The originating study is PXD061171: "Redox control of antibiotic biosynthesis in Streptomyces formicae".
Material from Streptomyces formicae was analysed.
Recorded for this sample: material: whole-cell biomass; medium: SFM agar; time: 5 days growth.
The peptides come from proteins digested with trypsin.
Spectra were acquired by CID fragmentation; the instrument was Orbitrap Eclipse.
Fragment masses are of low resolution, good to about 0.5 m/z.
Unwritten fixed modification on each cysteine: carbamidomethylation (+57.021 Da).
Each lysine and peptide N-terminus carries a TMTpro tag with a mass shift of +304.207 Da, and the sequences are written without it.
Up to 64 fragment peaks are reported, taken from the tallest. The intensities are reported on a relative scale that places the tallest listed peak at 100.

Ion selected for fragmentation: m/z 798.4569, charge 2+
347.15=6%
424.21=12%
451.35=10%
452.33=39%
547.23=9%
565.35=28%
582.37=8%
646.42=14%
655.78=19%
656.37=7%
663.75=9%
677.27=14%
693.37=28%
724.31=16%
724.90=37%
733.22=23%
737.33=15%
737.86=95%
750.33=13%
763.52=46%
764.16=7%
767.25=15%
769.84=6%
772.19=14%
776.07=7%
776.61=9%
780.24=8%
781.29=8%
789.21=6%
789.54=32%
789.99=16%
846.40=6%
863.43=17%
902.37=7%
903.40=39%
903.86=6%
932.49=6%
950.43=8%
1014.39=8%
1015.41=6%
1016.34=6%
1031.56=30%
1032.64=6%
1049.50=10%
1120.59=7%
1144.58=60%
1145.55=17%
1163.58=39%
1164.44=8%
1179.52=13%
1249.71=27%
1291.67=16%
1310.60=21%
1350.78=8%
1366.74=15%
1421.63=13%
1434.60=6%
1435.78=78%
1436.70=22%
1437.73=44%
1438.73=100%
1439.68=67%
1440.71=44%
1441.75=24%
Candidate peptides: {"FLQGLSVAETAR": 0.99}
Elemental formula: C65[13C]7H119N17[15N]2O21
Monoisotopic mass: 1594.9003 Da
Intensity explained: 33%
Backbone bonds with an ion: 11 of 11
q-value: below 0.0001
Measured neutral mass: 1594.899 Da
Residues the ladder does not order: none
Peaks accounted for:
mz,ion
347.15,y3 +TAR
547.23,y5 +AE
646.42,y6 +V
733.22,y7 +S
903.40,y9 +GL
1031.56,y10 +Q
1144.58,y11 +L
565.35,b2 +FL
693.37,b3 +Q
750.33,b4 +G
863.43,b5 +L
950.43,b6 +S
1049.50,b7 +V
1120.59,b8 +A
1249.71,b9 +E
1350.78,b10 +T
1421.63,b11 +A
1014.39,y10-NH3
932.49,b6-H2O
424.21,a1
452.33,b1 or y9²⁺
789.54,precursor-H2O²⁺
1145.55,y11+i